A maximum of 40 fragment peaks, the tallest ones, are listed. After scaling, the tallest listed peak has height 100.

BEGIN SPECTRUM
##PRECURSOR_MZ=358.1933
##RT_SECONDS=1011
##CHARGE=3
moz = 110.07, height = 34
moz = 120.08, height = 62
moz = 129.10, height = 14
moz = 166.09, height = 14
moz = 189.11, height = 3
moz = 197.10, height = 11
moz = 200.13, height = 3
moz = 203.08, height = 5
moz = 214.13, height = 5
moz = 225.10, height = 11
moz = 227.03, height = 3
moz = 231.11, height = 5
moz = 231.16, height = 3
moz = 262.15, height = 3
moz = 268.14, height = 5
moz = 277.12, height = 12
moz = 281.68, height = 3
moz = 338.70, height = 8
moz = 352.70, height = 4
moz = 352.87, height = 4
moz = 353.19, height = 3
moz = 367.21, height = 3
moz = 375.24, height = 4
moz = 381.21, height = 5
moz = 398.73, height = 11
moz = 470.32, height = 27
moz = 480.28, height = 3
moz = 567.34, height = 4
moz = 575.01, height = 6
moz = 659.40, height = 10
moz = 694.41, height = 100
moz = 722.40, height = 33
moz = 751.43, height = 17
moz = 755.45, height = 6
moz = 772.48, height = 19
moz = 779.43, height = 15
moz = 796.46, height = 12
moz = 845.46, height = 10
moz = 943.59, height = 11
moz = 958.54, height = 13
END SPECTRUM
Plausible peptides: {"GRKGVSHGQF": 0.99}
Modifications: none | Molecular formula: C46H73N17O13 | Calculated mass: 1071.5574 Da | Error: +0.6 ppm | Share of listed intensity explained: 61% | Precursor neutral mass: 1071.558 Da | Order not fixed by the main ion series: G1-R2, K3-G4, V5-H7
Annotation: a7 at 694.41 | immonium F at 120.08 | immonium H at 110.07 | b7 at 722.40 | a8 at 751.43 | b8 at 779.43 | y1 at 166.09 | y2-NH3 at 277.12 | b2-NH3 at 197.10 | b2 at 214.13 | b8-H2O^2 at 381.21 | b7-H2O^2 at 352.70 | b6-H2O at 567.34 | b7-NH3^2 at 353.19 | b4^2 at 200.13

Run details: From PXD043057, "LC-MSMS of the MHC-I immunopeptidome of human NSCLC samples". This sample is of Homo sapiens origin. Sample conditions: material: lung tumor tissue; clinical group: non-small cell lung carcinoma; extract: MHC class I immunoprecipitation (W6/32), eluted peptides. No enzymatic digestion preceded the measurement of these peptides. The instrument in this experiment was orbitrap.